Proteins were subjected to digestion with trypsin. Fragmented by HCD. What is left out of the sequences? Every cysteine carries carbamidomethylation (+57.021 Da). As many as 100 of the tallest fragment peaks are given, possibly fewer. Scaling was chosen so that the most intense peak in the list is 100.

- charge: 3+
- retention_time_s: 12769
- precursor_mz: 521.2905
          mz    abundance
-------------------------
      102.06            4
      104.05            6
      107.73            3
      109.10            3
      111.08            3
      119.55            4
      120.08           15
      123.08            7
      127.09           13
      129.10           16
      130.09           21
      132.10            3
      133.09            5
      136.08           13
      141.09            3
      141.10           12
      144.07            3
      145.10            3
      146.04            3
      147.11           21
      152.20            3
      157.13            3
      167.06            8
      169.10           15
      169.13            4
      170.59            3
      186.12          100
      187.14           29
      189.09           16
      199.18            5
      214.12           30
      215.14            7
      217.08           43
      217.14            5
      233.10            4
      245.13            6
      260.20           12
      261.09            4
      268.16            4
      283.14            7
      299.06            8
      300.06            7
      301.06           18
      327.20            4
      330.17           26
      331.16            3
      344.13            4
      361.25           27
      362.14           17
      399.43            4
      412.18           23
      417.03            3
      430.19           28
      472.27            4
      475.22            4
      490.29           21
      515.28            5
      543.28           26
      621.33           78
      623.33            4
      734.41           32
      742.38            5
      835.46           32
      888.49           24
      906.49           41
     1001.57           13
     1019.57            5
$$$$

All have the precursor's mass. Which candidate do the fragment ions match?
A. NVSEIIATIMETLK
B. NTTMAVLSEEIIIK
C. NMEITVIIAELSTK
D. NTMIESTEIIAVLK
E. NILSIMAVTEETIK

A
How many b and y ions match? 12 for A, 3 for B, 1 for C, 2 for D and 4 for E.

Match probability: 0.99
Peaks accounted for: 102.06: imm E, 104.05: imm M, 129.10: y1-H2O, 130.09: y1-NH3, 147.11: y1, 186.12: a2, 187.14: internal-TI-CO, 189.09: internal-SE-CO, 214.12: b2, 215.14: internal-TI, 217.08: internal-SE, 217.14: internal-IM-CO, 233.10: internal-ME-CO, 245.13: internal-IM, 260.20: y2, 261.09: internal-ME, 283.14: b3-H2O, 330.17: internal-SEI, 344.13: internal-MET-H2O, 361.25: y3, 362.14: internal-MET, 412.18: b4-H2O, 430.19: b4, 472.27: y4-H2O, 475.22: internal-TIME, 490.29: y4, 515.28: parent-H2O(3+), 543.28: b5, 621.33: y5, 734.41: y6, 835.46: y7, 888.49: y8-H2O, 906.49: y8, 1001.57: y9-H2O, 1019.57: y9